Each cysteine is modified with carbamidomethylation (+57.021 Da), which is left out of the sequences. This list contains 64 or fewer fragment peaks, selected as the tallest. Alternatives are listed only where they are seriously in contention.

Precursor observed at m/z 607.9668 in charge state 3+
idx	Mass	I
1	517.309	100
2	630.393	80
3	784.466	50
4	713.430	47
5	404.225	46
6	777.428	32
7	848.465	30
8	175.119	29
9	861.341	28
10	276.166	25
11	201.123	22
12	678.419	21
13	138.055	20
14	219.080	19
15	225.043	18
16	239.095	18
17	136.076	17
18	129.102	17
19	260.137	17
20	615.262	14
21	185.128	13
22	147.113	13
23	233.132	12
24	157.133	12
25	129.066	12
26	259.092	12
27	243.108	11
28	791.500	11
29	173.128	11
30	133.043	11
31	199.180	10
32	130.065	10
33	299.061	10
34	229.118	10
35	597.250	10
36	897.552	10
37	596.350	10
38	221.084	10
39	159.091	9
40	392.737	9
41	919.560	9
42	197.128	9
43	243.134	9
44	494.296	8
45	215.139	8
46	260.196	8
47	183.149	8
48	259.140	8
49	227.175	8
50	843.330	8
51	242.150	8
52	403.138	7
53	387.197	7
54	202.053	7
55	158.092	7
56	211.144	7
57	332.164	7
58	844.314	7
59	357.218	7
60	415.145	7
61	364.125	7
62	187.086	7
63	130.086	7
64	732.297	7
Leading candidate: AGNCSLEEIAM(+15.99)ILQTR
Confidence: 99%
Modifications: oxidation on M11 | Molecular formula: C74H128N22O27S2 | Error: +1.4 ppm | Bond coverage: 12 of 15 | Source protein: 2-isopropylmalate synthase (leuA, B6ELK0) | Position in protein: 236-251 | Stretches of unproven order: A1-G2, S5-E7
Peak annotations: y1 at 175.119; y2 at 276.166; y3 at 404.225; y4 at 517.309; y5 at 630.393; y6 at 777.428; y7 at 848.465; b2 at 129.066; b3 at 243.108; b4 at 403.138; b7 at 732.297; b8 at 861.341; y1-NH3 at 158.092; y2-NH3 at 259.140; y3-NH3 at 387.197; y6-CH4SO at 713.430; y7-CH4SO at 784.466; y8-CH4SO at 897.552; b8-H2O at 843.330; b8-NH3 at 844.314; int IA-CO at 157.133; int SL-CO at 173.128; int IA at 185.128; int IL-CO at 199.180; int SL at 201.123; int LE-CO at 215.139; int AM(+15.99) at 219.080; int IL at 227.175; int LQ at 242.150; int LE at 243.134; int EE at 259.092; int IAM(+15.99) at 332.164; imm C(cam) at 133.043

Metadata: Derived from Aliivibrio salmonicida LFI1238. The sample: strain: LFI1238; medium: minimal medium with 1% beta-chitin as sole carbon source; time: mid-exponential phase. The proteins were cleaved with trypsin. Mass spectrometer Q Exactive, fragmentation HCD.